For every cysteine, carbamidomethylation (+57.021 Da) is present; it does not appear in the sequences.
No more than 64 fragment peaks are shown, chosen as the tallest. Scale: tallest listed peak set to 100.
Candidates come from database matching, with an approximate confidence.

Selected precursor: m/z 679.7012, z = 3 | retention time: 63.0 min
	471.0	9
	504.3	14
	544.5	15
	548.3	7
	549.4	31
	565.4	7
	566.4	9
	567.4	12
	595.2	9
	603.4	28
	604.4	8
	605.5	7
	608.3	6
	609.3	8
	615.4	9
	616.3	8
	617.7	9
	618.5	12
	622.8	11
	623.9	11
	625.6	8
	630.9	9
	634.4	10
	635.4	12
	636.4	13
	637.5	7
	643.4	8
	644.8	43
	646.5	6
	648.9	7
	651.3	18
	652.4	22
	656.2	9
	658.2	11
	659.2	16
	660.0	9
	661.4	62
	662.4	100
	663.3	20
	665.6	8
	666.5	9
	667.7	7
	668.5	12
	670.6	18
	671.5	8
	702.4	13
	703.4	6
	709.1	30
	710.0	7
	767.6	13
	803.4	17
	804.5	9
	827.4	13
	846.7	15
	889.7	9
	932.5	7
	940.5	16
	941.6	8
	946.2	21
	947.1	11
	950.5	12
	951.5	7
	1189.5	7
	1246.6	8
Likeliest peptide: DVDREIVIFFTVVDEIK (confidence 99%)
Theoretical neutral mass: 2036.0830 Da | Error: -0.6 ppm | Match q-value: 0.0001 | Protein's organism: Chlamydomonas reinhardtii
Fragment annotation: 471.0 (b8 2+), 504.3 (y4), 544.5 (b9 2+), 549.4 (y9 2+), 603.4 (y5), 604.4 (y5 M+1), 646.5 (y11-H2O 2+), 668.5 (b11 2+), 702.4 (y6), 703.4 (y6 M+1), 709.1 (b12-H2O 2+), 767.6 (b13 2+ or y13-H2O 2+), 803.4 (y7), 804.5 (y7 M+1), 827.4 (b7), 889.7 (b15 2+), 932.5 (y8-H2O), 940.5 (b8), 941.6 (b8 M+1), 946.2 (b16 2+), 950.5 (y8), 951.5 (y8 M+1)

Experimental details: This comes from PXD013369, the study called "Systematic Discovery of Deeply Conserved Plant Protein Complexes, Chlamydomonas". The sample was taken from Chlamydomonas reinhardtii. Conditions of this sample: run type: fraction series; material: whole cells; fraction: 50. Proteolytic enzyme: trypsin. Note that fragmentation was by CID. Fragments were measured at unit resolution, so match them within 0.5 m/z.